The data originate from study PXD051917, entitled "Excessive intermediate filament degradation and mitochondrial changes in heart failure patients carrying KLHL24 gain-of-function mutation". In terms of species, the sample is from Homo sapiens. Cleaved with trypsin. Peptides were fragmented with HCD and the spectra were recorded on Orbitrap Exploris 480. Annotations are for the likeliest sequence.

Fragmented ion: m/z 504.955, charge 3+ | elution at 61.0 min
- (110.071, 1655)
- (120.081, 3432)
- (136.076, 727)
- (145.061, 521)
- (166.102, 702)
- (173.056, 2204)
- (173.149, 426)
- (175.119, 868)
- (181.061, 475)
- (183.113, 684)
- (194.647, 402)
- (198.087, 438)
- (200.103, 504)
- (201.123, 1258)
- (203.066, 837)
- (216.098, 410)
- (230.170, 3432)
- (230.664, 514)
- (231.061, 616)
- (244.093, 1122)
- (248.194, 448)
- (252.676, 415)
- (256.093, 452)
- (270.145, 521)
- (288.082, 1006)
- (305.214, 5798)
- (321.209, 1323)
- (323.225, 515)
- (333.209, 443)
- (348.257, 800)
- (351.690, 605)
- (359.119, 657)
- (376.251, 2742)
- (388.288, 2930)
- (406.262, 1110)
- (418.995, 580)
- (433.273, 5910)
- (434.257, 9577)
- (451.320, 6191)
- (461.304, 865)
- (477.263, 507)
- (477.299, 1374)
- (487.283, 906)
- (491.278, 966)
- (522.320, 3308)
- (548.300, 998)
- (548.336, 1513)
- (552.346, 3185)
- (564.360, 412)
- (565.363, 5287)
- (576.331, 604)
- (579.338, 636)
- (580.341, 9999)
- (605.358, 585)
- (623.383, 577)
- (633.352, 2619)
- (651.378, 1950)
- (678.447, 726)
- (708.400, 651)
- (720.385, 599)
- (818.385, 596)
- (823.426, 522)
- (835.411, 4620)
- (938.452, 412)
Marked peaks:
451.320	y1 +K(tmtpro)
565.363	y2 +N
678.447	y3 +L
434.257	b1 +(tmtpro)-E
633.352	b3 +AQ
720.385	b4 +S
835.411	b5 +D
548.336	y2-NH3
487.283	b2-H2O
818.385	b5-NH3
406.262	a1
477.299	a2
605.358	a3
305.214	whole tag
Proposed peptides: {"(tmtpro)-EAQSDLNK(tmtpro)": 0.99}
Modified residues: a TMTpro tag on the N-terminus and a TMTpro tag on K8 | Bond coverage: 6 of 7 | Observed mass: 1511.843 Da | Order taken from the database: A2-Q3